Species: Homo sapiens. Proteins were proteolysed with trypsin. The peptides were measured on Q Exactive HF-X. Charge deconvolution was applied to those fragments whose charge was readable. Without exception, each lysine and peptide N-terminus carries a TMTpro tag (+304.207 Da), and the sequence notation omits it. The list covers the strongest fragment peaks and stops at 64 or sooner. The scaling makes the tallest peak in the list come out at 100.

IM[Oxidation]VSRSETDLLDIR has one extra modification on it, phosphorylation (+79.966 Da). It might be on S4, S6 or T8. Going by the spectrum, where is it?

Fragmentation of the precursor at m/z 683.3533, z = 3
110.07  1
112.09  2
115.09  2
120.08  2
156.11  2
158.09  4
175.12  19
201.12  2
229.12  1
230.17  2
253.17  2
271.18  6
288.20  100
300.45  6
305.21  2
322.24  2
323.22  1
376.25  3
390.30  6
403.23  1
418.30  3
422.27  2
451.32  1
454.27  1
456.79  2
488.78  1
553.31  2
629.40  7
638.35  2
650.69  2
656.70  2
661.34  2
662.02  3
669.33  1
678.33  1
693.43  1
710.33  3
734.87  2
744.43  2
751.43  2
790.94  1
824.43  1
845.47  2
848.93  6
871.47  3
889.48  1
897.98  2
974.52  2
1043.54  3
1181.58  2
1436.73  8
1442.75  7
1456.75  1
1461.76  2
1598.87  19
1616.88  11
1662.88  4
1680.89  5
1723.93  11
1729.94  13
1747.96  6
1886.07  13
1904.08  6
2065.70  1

The modification is placed on S6, which gives IM[Oxidation]VSRS[Phospho]ETDLLDIR. Putting the modification on S6 matches b5++ at 454.27 and b4 at 751.43; putting it on S4 does not. On the basis of y7 at 845.47 and y8 at 974.52, the site that fits is S6, not T8.

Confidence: 99%
What each peak is:
- 112.09: Imm-R-NH3
- 158.09: y1-NH3
- 175.12: y1
- 201.12: int. DL-CO
- 229.12: int. DL
- 271.18: y2-NH3
- 288.20: y2
- 305.21: cleaved tag
- 390.30: a1
- 403.23: y3
- 418.30: b1
- 454.27: b5++
- 488.78: b6-H3PO4++
- 553.31: b7-H3PO4++
- 629.40: y5
- 650.69: parent-H3PO4+++
- 661.34: b9-H3PO4++
- 662.02: parent-CH4SO+++
- 710.33: b9++
- 744.43: y6
- 751.43: b4
- 845.47: y7
- 974.52: y8
- 1043.54: y9-H3PO4
- 1662.88: b12-H3PO4